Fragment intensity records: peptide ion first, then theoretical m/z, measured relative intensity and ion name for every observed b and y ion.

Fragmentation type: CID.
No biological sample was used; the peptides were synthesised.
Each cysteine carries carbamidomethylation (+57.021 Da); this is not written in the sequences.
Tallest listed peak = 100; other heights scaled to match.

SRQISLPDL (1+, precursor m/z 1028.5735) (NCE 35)
344.18	1	y3+
372.20	1	b3+
457.27	1	y4+
572.32	2	b5+
657.38	6	y6+
685.40	8	b6+
897.48	100	b8+

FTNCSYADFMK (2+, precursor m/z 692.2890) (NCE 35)
249.12	12	b2+
278.15	7	y2+
363.17	6	b3+
425.22	28	y3+
511.21	7	y8++
523.20	15	b4+
540.25	33	y4+
568.23	80	y9++
610.23	12	b5+
611.29	47	y5+
773.29	7	b6+
774.35	48	y6+
844.33	6	b7+
861.38	93	y7+
959.36	15	b8+
1021.41	57	y8+
1106.42	6	b9+
1135.45	100	y9+
1236.50	9	y10+
1237.47	13	b10+

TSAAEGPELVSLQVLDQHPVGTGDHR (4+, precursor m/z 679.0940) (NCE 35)
312.18	14	y2+
331.16	6	b4+
460.20	14	b5+
488.24	8	y9++
520.26	8	y14+++
552.27	17	y10++
557.96	14	y15+++
586.97	19	y16+++
609.78	39	y11++
614.28	6	b7+
619.99	14	y17+++
642.30	14	y6+
657.69	14	y18+++
666.33	100	y12++
715.86	81	y13++
733.05	8	y20+++
743.32	11	b8+
752.06	81	y21+++
779.89	83	y14++
795.07	61	y22+++
818.75	39	y23+++
836.43	36	y15++
838.42	17	y8+
842.43	92	y24+++
856.40	19	b9+
871.44	22	y25+++
879.95	72	y16++
929.48	22	y17++
938.48	3	b18++
955.47	25	b10+
1042.51	11	b11+
1099.07	3	y20++
1155.59	3	b12+
1283.65	6	b13+

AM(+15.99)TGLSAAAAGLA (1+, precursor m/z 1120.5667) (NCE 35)
490.23	3	b5+
577.27	2	b6+
631.34	2	y8+
719.34	4	b8+
790.38	9	b9+
801.45	4	y10+
861.41	18	b10+
902.49	3	y11+
918.43	18	b11+
1031.52	100	b12+
1049.53	5	y12+

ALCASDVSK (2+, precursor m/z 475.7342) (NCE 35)
185.13	17	b2+
234.14	3	y2+
333.21	2	y3+
345.16	26	b3+
383.67	100	y7++
416.20	6	b4+
440.22	5	y8++
448.24	4	y4+
503.23	2	b5+
535.27	16	y5+
606.31	46	y6+
618.26	2	b6+
717.32	3	b7+
766.34	83	y7+
804.36	1	b8+

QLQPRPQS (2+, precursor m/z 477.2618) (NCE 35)
242.15	10	b2+
292.66	2	y5++
331.16	13	y3+
356.69	3	y6++
370.21	16	b3+
424.74	6	b7++
487.26	5	y4+
584.32	100	y5+
623.36	2	b5+
712.37	19	y6+

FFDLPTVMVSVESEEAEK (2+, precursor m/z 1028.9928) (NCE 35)
347.19	1	y3+
410.17	25	b3+
476.24	3	y4+
504.23	24	y9++
523.26	11	b4+
605.28	5	y5+
620.31	2	b5+
692.31	11	y6+
719.34	3	y13++
721.36	3	b6+
767.87	13	y14++
820.42	18	b7+
821.35	16	y7+
824.41	6	y15++
881.92	9	y16++
920.42	14	y8+
951.46	7	b8+
955.46	3	y17++
1007.45	60	y9+
1050.53	14	b9+
1106.52	27	y10+
1137.56	5	b10+
1236.63	7	b11+
1237.56	67	y11+
1336.63	10	y12+
1365.68	5	b12+
1437.68	7	y13+
1452.71	1	b13+
1534.73	100	y14+
1581.75	1	b14+
1647.81	4	y15+
1710.79	1	b15+
1762.84	3	y16+
1910.87	2	b17+

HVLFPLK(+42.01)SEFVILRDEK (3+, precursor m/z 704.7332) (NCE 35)
237.13	7	b2+
276.16	3	y2+
350.22	2	b3+
482.78	1	b8++
497.29	5	b4+
510.30	1	y8++
547.28	3	y4+
574.82	2	y9++
594.34	2	b5+
618.34	3	y10++
620.84	3	b10++
660.37	5	y5+
670.37	3	b11++
726.92	1	b12++
759.93	2	y12++
773.45	7	y6+
808.46	21	y13++
861.51	2	b14++
872.52	4	y7+
877.53	2	b7+
881.99	17	y14++
919.02	28	b15++
938.53	100	y15++
964.56	2	b8+
983.54	6	b16++
988.07	20	y16++
1019.59	2	y8+
1093.60	3	b9+
1235.66	2	y10+